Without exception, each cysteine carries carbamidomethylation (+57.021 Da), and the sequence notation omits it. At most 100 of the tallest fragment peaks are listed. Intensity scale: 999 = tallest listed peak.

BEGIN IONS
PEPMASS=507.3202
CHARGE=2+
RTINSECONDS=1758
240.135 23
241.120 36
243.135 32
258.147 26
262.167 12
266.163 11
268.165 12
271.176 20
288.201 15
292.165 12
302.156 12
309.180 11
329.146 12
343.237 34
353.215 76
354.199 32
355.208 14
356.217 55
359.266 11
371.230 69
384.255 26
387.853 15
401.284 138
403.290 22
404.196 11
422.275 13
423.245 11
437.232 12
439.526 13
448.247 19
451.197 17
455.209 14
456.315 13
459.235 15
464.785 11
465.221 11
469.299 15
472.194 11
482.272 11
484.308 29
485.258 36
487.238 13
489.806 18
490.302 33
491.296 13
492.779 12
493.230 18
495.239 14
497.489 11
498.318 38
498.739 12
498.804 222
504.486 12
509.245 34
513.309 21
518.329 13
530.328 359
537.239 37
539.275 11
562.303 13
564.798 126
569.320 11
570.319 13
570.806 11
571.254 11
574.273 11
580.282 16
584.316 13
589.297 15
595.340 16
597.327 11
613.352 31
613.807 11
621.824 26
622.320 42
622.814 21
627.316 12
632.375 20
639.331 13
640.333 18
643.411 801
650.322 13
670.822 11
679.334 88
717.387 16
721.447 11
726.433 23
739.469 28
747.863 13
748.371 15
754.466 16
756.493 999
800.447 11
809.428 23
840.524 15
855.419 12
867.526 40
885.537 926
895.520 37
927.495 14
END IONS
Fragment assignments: 288.20 [y2 +LR]; 401.28 [y3 +L]; 530.33 [y4 +E]; 643.41 [y5 +I]; 756.49 [y6 +I]; 885.54 [y7 +E]; 258.15 [b2 +KE]; 371.23 [b3 +I]; 484.31 [b4 +I]; 613.35 [b5 +E]; 726.43 [b6 +L]; 271.18 [y2-NH3]; 384.26 [y3-NH3]; 739.47 [y6-NH3]; 867.53 [y7-H2O]; 240.14 [b2-H2O]; 241.12 [b2-NH3]; 353.22 [b3-H2O]; 354.20 [b3-NH3]; 595.34 [b5-H2O]; 355.21 [b6-NH3^2]; 456.32 [a4]; 498.32 [p-H2O^2]; 498.80 [p-NH3^2]; 243.14 [EI internal]; 356.22 [EII internal]; 469.30 [IIEL internal]; 485.26 [EIIE internal]
ID: KEIIELLR
Confidence in the match: 0.50
Could also be: KEIIEILR (0.50)
The I/L forms fit the peaks equally well.
Measured neutral mass: 1012.626 Da

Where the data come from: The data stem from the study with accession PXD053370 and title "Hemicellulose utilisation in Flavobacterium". Species of origin: Flavobacterium sp. F52. The sample: material: whole cells; medium: minimal A medium with glucose. The digesting enzyme was trypsin. Mass spectrometer: Orbitrap Fusion.